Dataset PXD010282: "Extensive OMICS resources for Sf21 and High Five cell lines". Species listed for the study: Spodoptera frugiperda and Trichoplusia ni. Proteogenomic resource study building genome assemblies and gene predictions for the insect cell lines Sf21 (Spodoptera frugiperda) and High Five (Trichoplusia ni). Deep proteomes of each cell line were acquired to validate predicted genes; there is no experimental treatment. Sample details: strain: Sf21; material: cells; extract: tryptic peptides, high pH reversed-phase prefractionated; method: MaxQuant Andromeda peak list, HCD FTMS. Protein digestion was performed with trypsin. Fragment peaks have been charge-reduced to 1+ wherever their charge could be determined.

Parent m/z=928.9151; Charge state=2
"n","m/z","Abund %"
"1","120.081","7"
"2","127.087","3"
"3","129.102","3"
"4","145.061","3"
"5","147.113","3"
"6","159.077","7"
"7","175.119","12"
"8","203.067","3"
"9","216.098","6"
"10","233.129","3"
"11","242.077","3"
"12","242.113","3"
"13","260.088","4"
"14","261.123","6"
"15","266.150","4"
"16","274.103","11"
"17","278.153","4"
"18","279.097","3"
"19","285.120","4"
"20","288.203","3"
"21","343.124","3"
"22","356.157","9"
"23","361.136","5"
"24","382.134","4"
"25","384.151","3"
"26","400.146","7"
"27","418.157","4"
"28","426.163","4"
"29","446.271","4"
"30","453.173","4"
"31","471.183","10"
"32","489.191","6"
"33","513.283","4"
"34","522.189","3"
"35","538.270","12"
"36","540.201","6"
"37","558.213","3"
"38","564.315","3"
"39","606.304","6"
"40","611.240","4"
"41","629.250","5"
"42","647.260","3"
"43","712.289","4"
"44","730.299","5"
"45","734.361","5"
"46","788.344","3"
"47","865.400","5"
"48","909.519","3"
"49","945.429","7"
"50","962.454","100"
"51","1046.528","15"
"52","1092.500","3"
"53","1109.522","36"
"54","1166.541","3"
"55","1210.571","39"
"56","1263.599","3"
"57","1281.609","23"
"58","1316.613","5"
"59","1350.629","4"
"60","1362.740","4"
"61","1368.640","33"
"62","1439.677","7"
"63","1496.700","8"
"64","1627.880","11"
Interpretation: TGDSGASATFPMQC(cam)SALR (firm)
Modified residues: carbamidomethylation on C14
Formula: C75H121N23O28S2
Monoisotopic mass: 1855.8193 Da
Precursor error: -2.0 ppm
Intensity explained: 74%
Bond coverage: 15 of 17
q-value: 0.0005
From protein: Eukaryotic translation initiation factor 5A (eIF-5A, P62925)
Taxon: Spodoptera frugiperda
Neutral mass: 1855.816 Da
Specificity: one end was not made by the enzyme
Matched peaks: 962.454 is y8, 1210.571 is y10, 1109.522 is y9, 1368.640 is y12, 1281.609 is y11, 175.119 is y1, 274.103 is b3, 471.183 is b6-H2O, 1496.700 is y14, 159.077 is b2, 120.081 is imm(F), 1439.677 is y13, 945.429 is y8-NH3, 400.146 is b5-H2O, 606.304 is y5, 216.098 is SGA internal, 489.191 is b6, 629.250 is b8-H2O, 865.400 is y7, 730.299 is b9-H2O, 734.361 is y6, 361.136 is b4, 1350.629 is y12-H2O, 446.271 is y4, 260.088 is GDS internal, 418.157 is b5, 558.213 is b7-H2O, 145.061 is SG internal, 203.067 is DS internal, 343.124 is b4-H2O, 1263.599 is y11-H2O, 647.260 is b8, 242.077 is GDS-H2O internal, 288.203 is y2, 1092.500 is y9-NH3